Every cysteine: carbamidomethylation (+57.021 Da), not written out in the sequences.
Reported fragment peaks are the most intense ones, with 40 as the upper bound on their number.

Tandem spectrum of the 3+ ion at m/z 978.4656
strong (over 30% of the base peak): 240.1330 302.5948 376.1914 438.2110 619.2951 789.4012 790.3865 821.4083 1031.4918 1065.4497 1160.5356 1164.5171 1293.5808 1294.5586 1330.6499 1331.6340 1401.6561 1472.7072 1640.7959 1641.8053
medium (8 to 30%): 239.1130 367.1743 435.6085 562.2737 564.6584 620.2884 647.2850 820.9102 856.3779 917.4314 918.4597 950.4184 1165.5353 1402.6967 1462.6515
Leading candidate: THGAAPSDNVDVEPAAAGLENQGLGWSNR, very high
Formula: C123H189N39O45
Theoretical neutral mass: 2932.3700 Da
Precursor mass error: +1.7 ppm
Backbone bonds with an ion: 15 of 28
From protein: Catalase-peroxidase (katG, A0A1L9UU10)
Location: 288-316
Taxon: Aspergillus brasiliensis
Measured neutral mass: 2932.375 Da
Order not shown by the fragments: T1-H2, G3-A4, P6-V10, P14-A15, G18-L19, N21-Q22, G23-L24, S27-R29
What each peak is: 239.11 (b2), 240.13 (int. AAP), 367.17 (b4), 376.19 (y3), 438.21 (b5), 562.27 (y4), 619.30 (y5), 647.29 (b13^2), 789.40 (y7), 820.91 (y16^2), 821.41 (y16^2 M+1), 950.42 (b10), 1031.49 (y9), 1065.45 (b11), 1160.54 (y10), 1164.52 (b12), 1293.58 (b13), 1330.65 (y12), 1472.71 (y14), 1640.80 (y16), 1641.81 (y16 M+1)

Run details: The sample analysed here came from Aspergillus brasiliensis CBS 101740. The sample: strain: CBS 101740; material: conidia; treatment: untreated control; dose: 0 J/cm2. The sample was digested using trypsin. Spectrometer: Q Exactive HF.